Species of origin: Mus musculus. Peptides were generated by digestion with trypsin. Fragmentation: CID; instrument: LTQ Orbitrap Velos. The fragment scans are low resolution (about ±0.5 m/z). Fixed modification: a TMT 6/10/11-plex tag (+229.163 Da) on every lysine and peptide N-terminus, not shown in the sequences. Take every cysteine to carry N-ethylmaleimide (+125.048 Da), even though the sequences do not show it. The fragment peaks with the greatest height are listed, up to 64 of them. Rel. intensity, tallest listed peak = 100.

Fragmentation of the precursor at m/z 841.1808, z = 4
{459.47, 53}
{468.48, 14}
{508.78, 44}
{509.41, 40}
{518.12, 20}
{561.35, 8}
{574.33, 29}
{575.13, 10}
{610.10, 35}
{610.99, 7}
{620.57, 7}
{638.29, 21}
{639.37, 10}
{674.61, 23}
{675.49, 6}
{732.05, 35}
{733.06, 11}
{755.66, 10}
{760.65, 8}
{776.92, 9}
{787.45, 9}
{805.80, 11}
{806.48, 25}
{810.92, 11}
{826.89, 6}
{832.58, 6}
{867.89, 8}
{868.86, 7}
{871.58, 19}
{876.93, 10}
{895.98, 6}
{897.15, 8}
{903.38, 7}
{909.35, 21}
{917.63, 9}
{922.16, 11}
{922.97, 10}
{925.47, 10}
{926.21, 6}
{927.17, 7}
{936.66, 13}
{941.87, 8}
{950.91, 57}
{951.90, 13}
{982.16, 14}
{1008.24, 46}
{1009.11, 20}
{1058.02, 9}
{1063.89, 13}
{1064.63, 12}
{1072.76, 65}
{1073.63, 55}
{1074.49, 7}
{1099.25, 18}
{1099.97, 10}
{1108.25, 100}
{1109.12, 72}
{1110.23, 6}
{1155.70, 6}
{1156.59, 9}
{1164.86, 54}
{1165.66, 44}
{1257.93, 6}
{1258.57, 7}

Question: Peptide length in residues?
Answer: 28 residues in total.

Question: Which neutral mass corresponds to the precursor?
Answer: 3360.694 Da, obtained as 4 × (m/z − 1.00728).

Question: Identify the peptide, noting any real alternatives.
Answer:
1. HGLTPLSVIAEDGTMTSLCGDWLQGLHR (very strong)

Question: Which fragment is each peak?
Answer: 1108.25 = y19^2 | 1072.76 = y18^2 | 950.91 = y16^2 | 1164.86 = y20^2 | 1008.24 = y17^2 | 509.41 = a3 | 610.10 = y5 | 732.05 = b12^2 | 574.33 = b9^2 | 674.61 = b11^2 | 909.35 = y7 | 638.29 = b4 | 871.58 = y14^2 | 468.48 = b7^2 | 810.92 = b14^2 | 922.16 = y15^2 | 805.80 = y13^2 | 639.37 = b4 isotope | 776.92 = y20^3 | 760.65 = b13^2 | 610.99 = y5 isotope | 927.17 = b16^2 | 1257.93 = y22^2

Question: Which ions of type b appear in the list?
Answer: b4, b7, b9, b11, b12, b13, b14 and b16.

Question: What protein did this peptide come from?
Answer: Valine--tRNA ligase, mitochondrial (Vars2, Q3U2A8), residues 408 to 435.

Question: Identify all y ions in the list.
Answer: y5, y7, y13, y14, y15, y16, y17, y18, y19, y20 and y22.

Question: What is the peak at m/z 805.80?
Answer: m/z 805.80 is y13^2: the last 13 residues (TSLCGDWLQGLHR), charge 2+.